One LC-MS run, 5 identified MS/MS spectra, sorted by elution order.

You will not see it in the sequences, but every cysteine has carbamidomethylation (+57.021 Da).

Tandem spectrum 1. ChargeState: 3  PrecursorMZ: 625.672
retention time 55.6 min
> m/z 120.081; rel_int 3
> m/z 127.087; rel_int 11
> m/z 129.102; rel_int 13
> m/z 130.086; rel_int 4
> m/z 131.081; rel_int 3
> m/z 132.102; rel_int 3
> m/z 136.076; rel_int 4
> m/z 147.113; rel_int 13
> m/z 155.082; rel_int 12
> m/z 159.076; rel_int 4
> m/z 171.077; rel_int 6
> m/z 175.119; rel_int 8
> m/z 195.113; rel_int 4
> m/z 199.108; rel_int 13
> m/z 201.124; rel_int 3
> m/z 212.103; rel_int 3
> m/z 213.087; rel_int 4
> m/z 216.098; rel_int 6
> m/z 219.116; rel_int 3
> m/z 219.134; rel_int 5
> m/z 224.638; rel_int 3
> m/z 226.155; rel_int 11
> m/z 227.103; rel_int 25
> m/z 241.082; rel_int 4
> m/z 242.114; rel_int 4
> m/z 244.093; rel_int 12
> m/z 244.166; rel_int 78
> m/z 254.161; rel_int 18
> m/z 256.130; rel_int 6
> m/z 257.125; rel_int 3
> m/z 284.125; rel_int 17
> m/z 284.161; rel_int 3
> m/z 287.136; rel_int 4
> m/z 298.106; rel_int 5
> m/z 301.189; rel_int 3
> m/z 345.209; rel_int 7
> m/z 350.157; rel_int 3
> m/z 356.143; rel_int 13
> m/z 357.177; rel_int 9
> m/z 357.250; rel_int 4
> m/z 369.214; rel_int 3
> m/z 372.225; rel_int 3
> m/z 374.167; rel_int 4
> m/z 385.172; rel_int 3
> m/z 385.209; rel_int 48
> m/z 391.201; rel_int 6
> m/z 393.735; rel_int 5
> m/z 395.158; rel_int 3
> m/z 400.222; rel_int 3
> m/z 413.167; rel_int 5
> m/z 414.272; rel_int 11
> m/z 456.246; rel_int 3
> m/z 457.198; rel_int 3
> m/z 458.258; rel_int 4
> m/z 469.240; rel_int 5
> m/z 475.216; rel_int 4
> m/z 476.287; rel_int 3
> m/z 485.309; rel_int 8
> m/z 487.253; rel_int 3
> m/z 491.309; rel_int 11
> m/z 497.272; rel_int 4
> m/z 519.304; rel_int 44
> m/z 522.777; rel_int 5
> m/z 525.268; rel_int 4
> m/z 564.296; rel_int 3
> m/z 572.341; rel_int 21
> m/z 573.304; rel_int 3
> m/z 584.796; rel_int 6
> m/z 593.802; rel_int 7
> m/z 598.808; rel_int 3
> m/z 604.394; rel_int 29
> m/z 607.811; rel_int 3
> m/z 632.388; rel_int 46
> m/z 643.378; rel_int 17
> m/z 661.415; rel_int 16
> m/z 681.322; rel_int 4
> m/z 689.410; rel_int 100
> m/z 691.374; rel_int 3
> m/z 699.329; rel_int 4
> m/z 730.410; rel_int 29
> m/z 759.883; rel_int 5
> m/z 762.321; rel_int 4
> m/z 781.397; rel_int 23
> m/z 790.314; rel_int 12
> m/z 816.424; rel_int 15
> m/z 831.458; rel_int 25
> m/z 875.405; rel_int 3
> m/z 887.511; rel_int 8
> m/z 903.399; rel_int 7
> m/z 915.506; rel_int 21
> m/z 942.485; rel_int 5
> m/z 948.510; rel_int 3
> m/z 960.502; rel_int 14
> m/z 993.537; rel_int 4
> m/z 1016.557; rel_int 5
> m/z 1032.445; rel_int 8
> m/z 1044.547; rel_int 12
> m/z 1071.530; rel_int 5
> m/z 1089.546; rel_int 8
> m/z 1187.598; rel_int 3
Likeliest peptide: RPPPALGPEETSASAGLPK
Probability correct: 99%
Calculated monoisotopic mass: 1873.9898 Da; Share of listed intensity explained: 74%; Bond coverage: 16 of 18
Ion assignments: y1 147.113 | y2 244.166 | y3 357.250 | y4 414.272 | y5 485.309 | y6 572.341 | y7 643.378 | y8 730.410 | y9 831.458 | y10 960.502 | y11 1089.546 | y12 2+ 593.802 | b2 254.161 | b4 2+ 224.638 | b5 519.304 | b6 632.388 | b7 689.410 | b7 2+ 345.209 | b8 2+ 393.735 | b9 915.506 | b9 2+ 458.258 | b10 1044.547 | b10 2+ 522.777 | b11 2+ 573.304 | b16 2+ 759.883 | b17 2+ 816.424 | y1-H2O 129.102 | y1-NH3 130.086 | y2-H2O 226.155 | y10-H2O 942.485 | y11-H2O 1071.530 | y12-H2O 2+ 584.796 | b11-H2O 2+ 564.296 | b12-H2O 2+ 607.811 | a5 491.309 | a6 604.394 | a7 661.415 | a9 887.511 | a10 1016.557 | internal-GP-CO 127.087 | internal-SA-CO 131.081 | internal-GP 155.082 | internal-SA 159.076 | internal-PP 195.113 | internal-PE-CO 199.108 | internal-SAG 216.098 | internal-PE 227.103 | internal-GPE 284.125 | internal-ASAG 287.136 | internal-PEE 356.143 | internal-GPEE 413.167 | internal-PPPAL 476.287

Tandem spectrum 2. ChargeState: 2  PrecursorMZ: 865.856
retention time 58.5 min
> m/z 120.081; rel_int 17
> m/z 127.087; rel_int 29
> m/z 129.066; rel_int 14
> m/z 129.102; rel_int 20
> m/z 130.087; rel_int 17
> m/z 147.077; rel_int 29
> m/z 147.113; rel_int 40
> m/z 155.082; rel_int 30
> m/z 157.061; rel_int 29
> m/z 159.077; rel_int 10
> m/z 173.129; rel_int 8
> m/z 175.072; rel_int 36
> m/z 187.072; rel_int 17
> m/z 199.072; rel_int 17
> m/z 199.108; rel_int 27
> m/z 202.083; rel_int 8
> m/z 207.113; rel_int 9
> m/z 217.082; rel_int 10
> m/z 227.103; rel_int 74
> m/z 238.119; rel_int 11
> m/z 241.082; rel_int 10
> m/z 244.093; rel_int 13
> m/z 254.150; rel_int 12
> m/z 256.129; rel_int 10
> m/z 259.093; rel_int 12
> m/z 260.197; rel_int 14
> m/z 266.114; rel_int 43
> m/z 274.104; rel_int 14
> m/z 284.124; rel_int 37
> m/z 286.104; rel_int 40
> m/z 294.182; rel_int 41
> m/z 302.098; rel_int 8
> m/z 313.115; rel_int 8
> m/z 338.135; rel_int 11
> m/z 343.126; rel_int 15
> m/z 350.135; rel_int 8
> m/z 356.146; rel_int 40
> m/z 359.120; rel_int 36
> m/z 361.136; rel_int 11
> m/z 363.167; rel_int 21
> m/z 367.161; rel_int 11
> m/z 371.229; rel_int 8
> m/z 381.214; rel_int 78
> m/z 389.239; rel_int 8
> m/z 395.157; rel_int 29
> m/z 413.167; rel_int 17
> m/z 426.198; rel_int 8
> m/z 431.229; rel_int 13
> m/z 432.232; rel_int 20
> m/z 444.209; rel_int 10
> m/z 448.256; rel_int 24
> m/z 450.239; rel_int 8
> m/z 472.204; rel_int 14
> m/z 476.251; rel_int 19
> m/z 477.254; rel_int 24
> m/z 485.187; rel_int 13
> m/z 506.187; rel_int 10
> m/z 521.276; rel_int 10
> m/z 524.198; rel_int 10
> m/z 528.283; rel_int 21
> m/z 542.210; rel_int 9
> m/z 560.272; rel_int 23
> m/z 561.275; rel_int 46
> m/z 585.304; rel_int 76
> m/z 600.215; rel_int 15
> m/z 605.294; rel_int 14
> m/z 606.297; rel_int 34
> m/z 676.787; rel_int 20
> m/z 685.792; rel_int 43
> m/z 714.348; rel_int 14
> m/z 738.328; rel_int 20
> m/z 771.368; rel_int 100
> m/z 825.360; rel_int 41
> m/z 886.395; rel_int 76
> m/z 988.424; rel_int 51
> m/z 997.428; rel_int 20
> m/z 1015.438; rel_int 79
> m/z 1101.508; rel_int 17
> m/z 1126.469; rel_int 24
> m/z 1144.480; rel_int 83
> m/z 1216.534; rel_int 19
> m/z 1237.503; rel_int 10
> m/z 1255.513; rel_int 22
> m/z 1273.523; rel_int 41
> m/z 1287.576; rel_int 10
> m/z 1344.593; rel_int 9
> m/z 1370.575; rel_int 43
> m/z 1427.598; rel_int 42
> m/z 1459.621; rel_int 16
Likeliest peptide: SSEGPEEEDGEGFSFK
Probability correct: 99%
Calculated monoisotopic mass: 1729.6955 Da; Share of listed intensity explained: 70%; Bond coverage: 14 of 15
Ion assignments: y1 147.113 | y2 294.182 | y3 381.214 | y4 528.283 | y5 585.304 | y6 714.348 | y7 771.368 | y8 886.395 | y9 1015.438 | y10 1144.480 | y11 1273.523 | y12 1370.575 | y12 2+ 685.792 | y13 1427.598 | b2 175.072 | b4 361.136 | y1-H2O 129.102 | y1-NH3 130.087 | y9-H2O 997.428 | y10-H2O 1126.469 | y11-H2O 1255.513 | y12-H2O 2+ 676.787 | b2-H2O 157.061 | b3-H2O 286.104 | b4-H2O 343.126 | a2 147.077 | internal-GP-CO 127.087 | internal-GP 155.082 | internal-EG-CO 159.077 | internal-EG 187.072 | internal-SE-H2O 199.072 | internal-PE-CO 199.108 | internal-SE 217.082 | internal-PE 227.103 | internal-EE-H2O 241.082 | internal-GEG 244.093 | internal-EE 259.093 | internal-EGP-H2O 266.114 | internal-SEG 274.104 | internal-EGP 284.124 | internal-EDG 302.098 | internal-PEE-H2O 338.135 | internal-PEE 356.146 | internal-DGEG 359.120 | internal-EGPE 413.167 | internal-PEEE 485.187 | internal-PEEED 600.215 | Imm-F 120.081

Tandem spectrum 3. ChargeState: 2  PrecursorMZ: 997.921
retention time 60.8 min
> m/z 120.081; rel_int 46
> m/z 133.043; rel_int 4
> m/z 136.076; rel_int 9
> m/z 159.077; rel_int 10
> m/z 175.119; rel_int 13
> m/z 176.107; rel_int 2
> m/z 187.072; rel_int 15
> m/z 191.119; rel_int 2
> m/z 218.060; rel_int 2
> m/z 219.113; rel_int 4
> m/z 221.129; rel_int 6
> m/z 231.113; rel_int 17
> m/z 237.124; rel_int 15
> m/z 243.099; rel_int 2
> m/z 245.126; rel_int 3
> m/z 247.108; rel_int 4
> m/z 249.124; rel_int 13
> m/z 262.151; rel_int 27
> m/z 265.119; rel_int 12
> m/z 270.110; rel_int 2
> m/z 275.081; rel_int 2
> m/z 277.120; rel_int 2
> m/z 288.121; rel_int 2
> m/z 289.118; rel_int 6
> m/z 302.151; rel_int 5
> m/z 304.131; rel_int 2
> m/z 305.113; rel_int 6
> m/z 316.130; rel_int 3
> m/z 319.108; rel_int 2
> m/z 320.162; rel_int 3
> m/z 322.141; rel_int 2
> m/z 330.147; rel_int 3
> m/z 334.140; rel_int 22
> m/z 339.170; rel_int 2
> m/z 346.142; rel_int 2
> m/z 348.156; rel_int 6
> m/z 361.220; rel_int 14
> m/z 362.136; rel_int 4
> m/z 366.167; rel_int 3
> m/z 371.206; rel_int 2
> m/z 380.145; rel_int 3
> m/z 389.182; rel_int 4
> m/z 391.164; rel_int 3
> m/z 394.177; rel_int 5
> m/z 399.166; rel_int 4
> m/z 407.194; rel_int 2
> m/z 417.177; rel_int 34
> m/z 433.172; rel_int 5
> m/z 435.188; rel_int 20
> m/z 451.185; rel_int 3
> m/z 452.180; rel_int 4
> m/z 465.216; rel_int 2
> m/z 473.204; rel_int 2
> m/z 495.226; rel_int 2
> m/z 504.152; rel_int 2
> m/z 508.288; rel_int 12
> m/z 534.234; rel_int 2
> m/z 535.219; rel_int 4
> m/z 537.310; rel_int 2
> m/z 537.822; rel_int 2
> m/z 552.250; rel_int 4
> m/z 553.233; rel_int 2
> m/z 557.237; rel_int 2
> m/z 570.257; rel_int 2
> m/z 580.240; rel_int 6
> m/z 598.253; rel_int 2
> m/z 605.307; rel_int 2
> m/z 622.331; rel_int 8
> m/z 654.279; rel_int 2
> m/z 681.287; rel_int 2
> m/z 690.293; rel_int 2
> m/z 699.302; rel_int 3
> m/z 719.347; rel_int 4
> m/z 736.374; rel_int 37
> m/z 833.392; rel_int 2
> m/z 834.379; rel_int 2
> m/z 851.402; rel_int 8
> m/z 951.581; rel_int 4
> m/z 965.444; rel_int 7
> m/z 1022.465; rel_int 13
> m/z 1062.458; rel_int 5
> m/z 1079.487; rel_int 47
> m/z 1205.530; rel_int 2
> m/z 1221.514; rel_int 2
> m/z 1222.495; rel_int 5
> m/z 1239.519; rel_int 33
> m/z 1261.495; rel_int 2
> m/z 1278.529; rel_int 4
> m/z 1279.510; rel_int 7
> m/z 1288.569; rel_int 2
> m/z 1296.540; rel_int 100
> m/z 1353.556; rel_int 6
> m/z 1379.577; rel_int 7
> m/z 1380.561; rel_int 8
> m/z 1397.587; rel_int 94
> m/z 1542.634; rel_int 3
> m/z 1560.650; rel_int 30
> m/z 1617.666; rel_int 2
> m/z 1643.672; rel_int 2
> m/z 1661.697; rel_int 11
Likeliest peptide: DAFTYTGCGGNDNNFVSR
Probability correct: 99%
Calculated monoisotopic mass: 1993.8225 Da; Share of listed intensity explained: 88%; Bond coverage: 16 of 17
Ion assignments: y1 175.119 | y2 262.151 | y3 361.220 | y4 508.288 | y5 622.331 | y6 736.374 | y7 851.402 | y8 965.444 | y9 1022.465 | y10 1079.487 | y11 1239.519 | y12 1296.540 | y13 1397.587 | y14 1560.650 | y15 1661.697 | b2 187.072 | b3 334.140 | b4 435.188 | b5 598.253 | b6 699.302 | y2-NH3 245.126 | y5-NH3 605.307 | y6-NH3 719.347 | y7-H2O 833.392 | y7-NH3 834.379 | y10-NH3 1062.458 | y11-H2O 1221.514 | y11-NH3 1222.495 | y12-H2O 1278.529 | y12-NH3 1279.510 | y13-H2O 1379.577 | y13-NH3 1380.561 | y13-H2O 2+ 690.293 | y14-H2O 1542.634 | b3-H2O 316.130 | b4-H2O 417.177 | b5-H2O 580.240 | b6-H2O 681.287 | a2 159.077 | a4 407.194 | a5 570.257 | internal-AF-CO 191.119 | internal-GC 218.060 | internal-AF 219.113 | internal-FT-CO 221.129 | internal-FT-H2O 231.113 | internal-TY-CO 237.124 | internal-TY-H2O 247.108 | internal-FT 249.124 | internal-TY 265.119 | internal-GCG 275.081 | internal-AFT-H2O 302.151 | internal-YTG-H2O 304.131 | internal-TGC 319.108 | internal-AFT 320.162 | internal-YTG 322.141 | internal-TYT-H2O 348.156 | internal-TYT 366.167 | Imm-F 120.081 | Imm-C(cam) 133.043 | Imm-Y 136.076

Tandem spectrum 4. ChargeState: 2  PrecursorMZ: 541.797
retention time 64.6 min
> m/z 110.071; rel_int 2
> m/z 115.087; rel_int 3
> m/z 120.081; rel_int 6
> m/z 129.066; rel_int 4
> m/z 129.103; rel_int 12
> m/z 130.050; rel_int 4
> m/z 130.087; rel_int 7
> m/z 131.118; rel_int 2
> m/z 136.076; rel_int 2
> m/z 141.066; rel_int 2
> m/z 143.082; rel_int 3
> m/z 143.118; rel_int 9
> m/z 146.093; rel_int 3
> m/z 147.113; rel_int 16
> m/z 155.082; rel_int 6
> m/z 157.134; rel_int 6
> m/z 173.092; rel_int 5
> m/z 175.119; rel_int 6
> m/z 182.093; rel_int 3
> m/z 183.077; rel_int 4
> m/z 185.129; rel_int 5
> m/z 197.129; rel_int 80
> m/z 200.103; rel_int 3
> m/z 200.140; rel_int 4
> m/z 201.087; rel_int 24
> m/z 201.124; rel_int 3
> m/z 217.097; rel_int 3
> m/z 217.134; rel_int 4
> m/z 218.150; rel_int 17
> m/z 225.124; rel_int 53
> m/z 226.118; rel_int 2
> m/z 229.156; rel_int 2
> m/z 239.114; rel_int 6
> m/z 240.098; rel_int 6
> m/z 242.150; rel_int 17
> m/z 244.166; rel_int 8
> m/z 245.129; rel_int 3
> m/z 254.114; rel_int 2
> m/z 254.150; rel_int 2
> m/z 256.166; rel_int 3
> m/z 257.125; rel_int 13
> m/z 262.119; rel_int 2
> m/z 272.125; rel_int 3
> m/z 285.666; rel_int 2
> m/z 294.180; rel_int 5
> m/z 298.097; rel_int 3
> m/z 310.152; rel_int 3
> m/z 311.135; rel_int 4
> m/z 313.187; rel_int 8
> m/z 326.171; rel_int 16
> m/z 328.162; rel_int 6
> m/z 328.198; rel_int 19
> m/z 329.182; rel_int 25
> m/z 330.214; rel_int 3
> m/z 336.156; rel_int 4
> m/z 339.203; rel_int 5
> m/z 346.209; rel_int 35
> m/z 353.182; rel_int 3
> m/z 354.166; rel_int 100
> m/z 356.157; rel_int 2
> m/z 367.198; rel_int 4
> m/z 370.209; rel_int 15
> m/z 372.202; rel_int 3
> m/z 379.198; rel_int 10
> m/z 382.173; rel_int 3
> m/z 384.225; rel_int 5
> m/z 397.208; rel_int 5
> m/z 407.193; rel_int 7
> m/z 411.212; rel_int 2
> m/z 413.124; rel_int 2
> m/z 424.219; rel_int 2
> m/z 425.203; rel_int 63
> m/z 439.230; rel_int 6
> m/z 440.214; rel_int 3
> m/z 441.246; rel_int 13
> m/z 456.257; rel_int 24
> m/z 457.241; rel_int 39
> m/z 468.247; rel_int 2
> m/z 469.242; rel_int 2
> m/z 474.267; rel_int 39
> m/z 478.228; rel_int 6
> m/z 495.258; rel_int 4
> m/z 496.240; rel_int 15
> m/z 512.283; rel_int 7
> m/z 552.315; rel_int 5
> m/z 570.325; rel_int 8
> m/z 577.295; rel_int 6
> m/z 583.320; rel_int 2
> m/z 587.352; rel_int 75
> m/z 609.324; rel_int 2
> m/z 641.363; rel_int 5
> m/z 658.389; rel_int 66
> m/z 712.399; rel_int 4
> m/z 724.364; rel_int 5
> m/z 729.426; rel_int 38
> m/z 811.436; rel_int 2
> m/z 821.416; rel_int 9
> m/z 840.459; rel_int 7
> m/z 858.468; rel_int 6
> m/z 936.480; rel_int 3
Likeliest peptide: (pyro)-QLEAALQQAK
Probability correct: 99%
Calculated monoisotopic mass: 1081.5768 Da; Share of listed intensity explained: 84%; Bond coverage: 8 of 9
Ion assignments: y1 147.113 | y2 218.150 | y3 346.209 | y4 474.267 | y5 587.352 | y5 2+ 294.180 | y6 658.389 | y7 729.426 | y8 858.468 | b2 225.124 | b3 354.166 | b4 425.203 | b5 496.240 | b6 609.324 | b9 936.480 | y1-H2O 129.103 | y1-NH3 130.087 | y2-H2O 200.140 | y2-NH3 201.124 | y3-H2O 328.198 | y3-NH3 329.182 | y4-H2O 456.257 | y4-NH3 457.241 | y5-NH3 570.325 | y5-NH3 2+ 285.666 | y6-NH3 641.363 | y7-NH3 712.399 | y8-H2O 840.459 | b3-H2O 336.156 | b4-H2O 407.193 | b5-H2O 478.228 | a2 197.129 | a3 326.171 | a4 397.208 | a5 468.247 | internal-AA-CO 115.087 | internal-AA 143.082 | internal-AL-CO 157.134 | internal-EA-CO 173.092 | internal-EA-H2O 183.077 | internal-AL 185.129 | internal-QA 200.103 | internal-EA 201.087 | internal-LQ 242.150 | internal-EAA-H2O 254.114 | internal-AAL 256.166 | internal-QQ 257.125 | internal-EAA 272.125 | internal-ALQ 313.187 | internal-QQA 328.162 | internal-LQQ 370.209 | internal-AALQ 384.225 | internal-ALQQ 441.246

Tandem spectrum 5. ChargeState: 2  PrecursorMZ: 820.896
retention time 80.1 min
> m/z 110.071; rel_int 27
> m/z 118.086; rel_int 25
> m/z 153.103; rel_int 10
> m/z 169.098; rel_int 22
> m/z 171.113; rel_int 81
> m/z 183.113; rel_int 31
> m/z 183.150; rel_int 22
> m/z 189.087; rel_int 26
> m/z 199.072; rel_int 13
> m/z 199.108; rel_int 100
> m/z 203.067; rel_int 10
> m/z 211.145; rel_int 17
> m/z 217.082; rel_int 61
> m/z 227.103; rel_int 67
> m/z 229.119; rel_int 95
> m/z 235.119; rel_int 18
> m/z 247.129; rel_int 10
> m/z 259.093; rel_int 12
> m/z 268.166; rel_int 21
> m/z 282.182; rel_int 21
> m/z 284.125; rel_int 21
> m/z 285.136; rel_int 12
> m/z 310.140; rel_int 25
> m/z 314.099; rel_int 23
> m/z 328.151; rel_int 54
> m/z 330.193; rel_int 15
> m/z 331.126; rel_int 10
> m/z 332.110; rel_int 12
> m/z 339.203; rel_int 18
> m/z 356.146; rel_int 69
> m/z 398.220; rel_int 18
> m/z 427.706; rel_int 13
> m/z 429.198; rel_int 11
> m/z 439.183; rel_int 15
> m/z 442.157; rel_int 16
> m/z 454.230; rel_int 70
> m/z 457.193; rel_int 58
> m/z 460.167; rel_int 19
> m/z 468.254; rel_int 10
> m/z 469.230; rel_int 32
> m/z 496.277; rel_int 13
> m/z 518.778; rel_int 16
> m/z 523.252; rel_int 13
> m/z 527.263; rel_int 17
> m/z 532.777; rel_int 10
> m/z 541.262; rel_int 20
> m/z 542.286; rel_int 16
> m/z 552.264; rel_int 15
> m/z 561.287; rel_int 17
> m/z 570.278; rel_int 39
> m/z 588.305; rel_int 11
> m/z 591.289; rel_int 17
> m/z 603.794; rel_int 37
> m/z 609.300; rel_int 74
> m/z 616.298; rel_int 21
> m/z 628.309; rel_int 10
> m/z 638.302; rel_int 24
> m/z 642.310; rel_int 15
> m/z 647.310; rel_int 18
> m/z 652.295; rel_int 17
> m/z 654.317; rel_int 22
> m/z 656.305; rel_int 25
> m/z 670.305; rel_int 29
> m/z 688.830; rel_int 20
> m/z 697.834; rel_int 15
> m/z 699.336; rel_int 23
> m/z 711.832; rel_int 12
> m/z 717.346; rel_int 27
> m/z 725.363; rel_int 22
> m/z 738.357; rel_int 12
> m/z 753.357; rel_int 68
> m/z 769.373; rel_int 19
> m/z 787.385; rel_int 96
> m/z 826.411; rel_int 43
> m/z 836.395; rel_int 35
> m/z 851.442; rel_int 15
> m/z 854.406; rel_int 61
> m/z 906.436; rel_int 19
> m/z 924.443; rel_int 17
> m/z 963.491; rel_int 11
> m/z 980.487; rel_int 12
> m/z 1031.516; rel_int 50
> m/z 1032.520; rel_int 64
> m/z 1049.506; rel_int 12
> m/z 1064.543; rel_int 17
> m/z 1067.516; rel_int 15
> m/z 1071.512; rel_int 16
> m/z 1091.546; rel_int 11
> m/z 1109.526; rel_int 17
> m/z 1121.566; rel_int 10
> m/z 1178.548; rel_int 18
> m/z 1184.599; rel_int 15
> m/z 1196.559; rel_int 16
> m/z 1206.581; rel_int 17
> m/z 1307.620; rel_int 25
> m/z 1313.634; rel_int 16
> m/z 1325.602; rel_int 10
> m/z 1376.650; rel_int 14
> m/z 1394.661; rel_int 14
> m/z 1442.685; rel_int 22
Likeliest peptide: TPEELFHPLGADSQ(deam)V
Probability correct: 99%
Calculated monoisotopic mass: 1639.7730 Da; Share of listed intensity explained: 69%; Bond coverage: 11 of 14
Ion assignments: y1 118.086 | y2 247.129 | y8 787.385 | y9 924.443 | y10 1071.512 | y11 1184.599 | y12 1313.634 | y13 1442.685 | b2 199.108 | b3 328.151 | b4 457.193 | b5 570.278 | b6 717.346 | b7 854.406 | b7 2+ 427.706 | b9 1064.543 | b9 2+ 532.777 | b10 1121.566 | b10 2+ 561.287 | b12 1307.620 | b12 2+ 654.317 | b13 1394.661 | b13 2+ 697.834 | y2-H2O 229.119 | y8-H2O 769.373 | y9-H2O 906.436 | b3-H2O 310.140 | b4-H2O 439.183 | b5-H2O 552.264 | b6-H2O 699.336 | b7-H2O 836.395 | b13-H2O 1376.650 | b13-H2O 2+ 688.830 | b14-H2O 2+ 753.357 | a2 171.113 | a4 429.198 | a5 542.286 | a7 826.411 | internal-PL-CO 183.150 | internal-SQ(deam)-CO 189.087 | internal-SQ(deam)-H2O 199.072 | internal-DS 203.067 | internal-PL 211.145 | internal-SQ(deam) 217.082 | internal-PE 227.103 | internal-HP 235.119 | internal-EE 259.093 | internal-PLG 268.166 | internal-FH 285.136 | internal-DSQ(deam)-H2O 314.099 | internal-GADS 331.126 | internal-DSQ(deam) 332.110 | internal-PLGA 339.203 | internal-PEE 356.146 | internal-LFH 398.220 | internal-PLGAD 454.230 | internal-PEEL 469.230 | internal-ELFH 527.263 | internal-PLGADS 541.262 | internal-PEELF 616.298 | Imm-H 110.071

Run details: Species of origin: Homo sapiens. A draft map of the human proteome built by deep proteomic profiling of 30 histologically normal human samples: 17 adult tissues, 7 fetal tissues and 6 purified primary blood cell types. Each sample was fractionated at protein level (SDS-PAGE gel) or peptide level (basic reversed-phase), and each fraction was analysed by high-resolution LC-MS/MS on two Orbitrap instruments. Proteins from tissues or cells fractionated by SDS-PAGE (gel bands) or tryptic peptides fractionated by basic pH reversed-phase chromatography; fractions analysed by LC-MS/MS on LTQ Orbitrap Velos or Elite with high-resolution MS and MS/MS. Sample details: clinical group: histologically normal; time: fetal; material: placenta; extract: basic reversed-phase peptide fractionation; method: basic reversed-phase fractionation, LTQ Orbitrap Elite; fraction: 15. The method of fragmentation was HCD.